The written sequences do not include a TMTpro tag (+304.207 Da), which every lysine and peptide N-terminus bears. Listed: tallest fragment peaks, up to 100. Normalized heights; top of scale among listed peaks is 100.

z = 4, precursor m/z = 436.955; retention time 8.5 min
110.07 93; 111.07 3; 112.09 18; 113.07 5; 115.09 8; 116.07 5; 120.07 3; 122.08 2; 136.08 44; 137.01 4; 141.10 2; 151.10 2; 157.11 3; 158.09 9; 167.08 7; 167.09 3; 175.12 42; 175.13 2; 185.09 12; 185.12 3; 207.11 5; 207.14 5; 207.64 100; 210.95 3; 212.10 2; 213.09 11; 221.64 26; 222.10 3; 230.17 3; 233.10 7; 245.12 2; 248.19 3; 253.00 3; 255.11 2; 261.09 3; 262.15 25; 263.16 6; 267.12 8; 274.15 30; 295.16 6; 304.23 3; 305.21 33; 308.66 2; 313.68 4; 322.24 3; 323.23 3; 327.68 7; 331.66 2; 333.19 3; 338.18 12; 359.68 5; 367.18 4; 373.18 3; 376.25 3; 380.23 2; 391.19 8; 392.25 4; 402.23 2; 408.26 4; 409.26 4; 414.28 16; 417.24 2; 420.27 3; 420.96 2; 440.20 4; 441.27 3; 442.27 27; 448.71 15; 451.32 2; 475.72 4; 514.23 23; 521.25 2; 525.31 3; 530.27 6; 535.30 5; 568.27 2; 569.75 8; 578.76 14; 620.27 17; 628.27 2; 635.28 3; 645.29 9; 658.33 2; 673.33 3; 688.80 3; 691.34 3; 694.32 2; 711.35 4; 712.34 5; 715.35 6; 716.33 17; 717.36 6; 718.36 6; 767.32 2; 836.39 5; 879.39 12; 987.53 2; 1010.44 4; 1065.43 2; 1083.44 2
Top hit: HM(ox)EMYADRESR
Assignment confidence: very strong, 99%
Mods: oxidation on M2 | Molecular formula: C65[13C]7H114N20[15N]2O24S2 | Backbone bonds with an ion: 10 of 10 | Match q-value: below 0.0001 | Taxon: Homo sapiens | Stretches of unproven order: none
Peak labels: {"110.07": "immonium H", "112.09": "immonium R-17", "136.08": "immonium Y", "157.11": "y1-18", "158.09": "y1-17", "175.12": "y1", "221.64": "b1^2+", "233.10": "int. EM-28", "245.12": "y6^3+", "261.09": "int. EM", "262.15": "y2", "274.15": "y4^2+", "295.16": "b2^2+", "305.21": "whole tag", "331.66": "y5^2+", "359.68": "b3^2+", "367.18": "y6^2+", "373.18": "y3-18", "391.19": "y3", "414.28": "a1", "420.96": "precursor-64^4+", "440.20": "y7-17^2+", "442.27": "b1", "448.71": "y7^2+", "514.23": "y8^2+", "525.31": "b2-64", "530.27": "y4-17", "569.75": "y9-18^2+", "578.76": "y9^2+", "645.29": "y5-17", "715.35": "y6-18", "716.33": "y6-17", "879.39": "y7-17", "1010.44": "y8-17"}

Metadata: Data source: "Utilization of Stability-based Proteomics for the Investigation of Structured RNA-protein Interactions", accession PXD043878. The sample derives from Homo sapiens. Conditions of this sample: strain: LNCaP; material: nuclear lysate. Protein digestion was performed with trypsin. Instrument: Orbitrap Exploris 480 (fragmentation by HCD).